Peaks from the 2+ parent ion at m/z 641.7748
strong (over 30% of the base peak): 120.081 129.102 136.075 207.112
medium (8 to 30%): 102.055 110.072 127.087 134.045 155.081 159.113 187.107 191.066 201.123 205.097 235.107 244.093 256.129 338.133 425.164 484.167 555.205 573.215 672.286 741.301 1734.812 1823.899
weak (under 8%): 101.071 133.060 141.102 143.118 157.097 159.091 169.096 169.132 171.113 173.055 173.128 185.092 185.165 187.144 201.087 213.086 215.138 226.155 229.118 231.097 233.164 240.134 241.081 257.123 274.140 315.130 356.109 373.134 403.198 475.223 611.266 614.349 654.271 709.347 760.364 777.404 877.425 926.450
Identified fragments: y(1) at 134.045; y(2) at 191.066; y(3) at 338.133; y(4) at 425.164; y(6) at 611.266; b(5) at 573.215; b(6) at 672.286; y(2)-H2O at 173.055; b(2)-H2O at 241.081; b(3)-H2O at 356.109; b(4)-H2O at 484.167; b(5)-H2O at 555.205; b(6)-H2O at 654.271; b(7)-H2O at 741.301; a(1) at 102.055; a(2) at 231.097; internal SVS-H2O at 256.129; internal SVS at 274.140; internal DQA at 315.130; internal EDQ at 373.134; imm(Q) at 101.071; imm(F) at 120.081
Sequence: EEDQAVSVSFGD
Confidence in the match: confident, 99%
Competing matches: none found
Molecular formula: C53H79N13O24
Share of listed intensity explained: 45%
Bonds covered: 6 of 11
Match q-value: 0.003
Observed mass: 1281.535 Da
Residues the ladder does not order: E1-A5, S7-V8

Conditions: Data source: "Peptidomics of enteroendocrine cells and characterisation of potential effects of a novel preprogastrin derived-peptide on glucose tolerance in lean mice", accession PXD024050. Source organism: Mus musculus. Proteolytic digestion was not part of the sample preparation. Mass spectrometer: Q Exactive.